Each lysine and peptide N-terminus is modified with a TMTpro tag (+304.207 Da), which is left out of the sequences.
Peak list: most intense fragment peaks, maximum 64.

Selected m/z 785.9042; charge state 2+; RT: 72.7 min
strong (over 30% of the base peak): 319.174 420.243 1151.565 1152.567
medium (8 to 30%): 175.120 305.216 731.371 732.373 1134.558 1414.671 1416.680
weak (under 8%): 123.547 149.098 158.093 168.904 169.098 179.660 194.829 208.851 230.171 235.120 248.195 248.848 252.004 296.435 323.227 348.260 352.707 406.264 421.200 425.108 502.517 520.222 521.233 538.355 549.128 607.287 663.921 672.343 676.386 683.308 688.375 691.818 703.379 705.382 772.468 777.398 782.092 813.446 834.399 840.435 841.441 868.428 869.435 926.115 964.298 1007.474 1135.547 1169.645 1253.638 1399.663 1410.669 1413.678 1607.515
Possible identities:
1. DPWHPLSDGSR, 98%
Modified residues: only the fixed ones; Elemental formula: C63[13C]7H104N18[15N]2O21; Monoisotopic mass: 1569.7860 Da; Precursor error: +5.0 ppm; Backbone bonds with an ion: 6 of 10; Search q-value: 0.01
Labelled peaks: 175.120 is y1, 319.174 is y3, 521.233 is y5, 731.371 is y7, 868.428 is y8, 1151.565 is y10, 420.243 is b1, 703.379 is b3, 840.435 is b4, 158.093 is y1-NH3, 777.398 is prec-NH3(2+), 421.200 is internal-PWH, 305.216 is tag ion, 841.441 is b4 M+1

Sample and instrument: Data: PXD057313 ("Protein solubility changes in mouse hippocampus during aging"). Derived from Mus musculus. Conditions of this sample: run type: fraction series; material: hippocampus; fraction: 40. Proteolysis: trypsin. Recorded with HCD fragmentation (instrument: Orbitrap Exploris 480).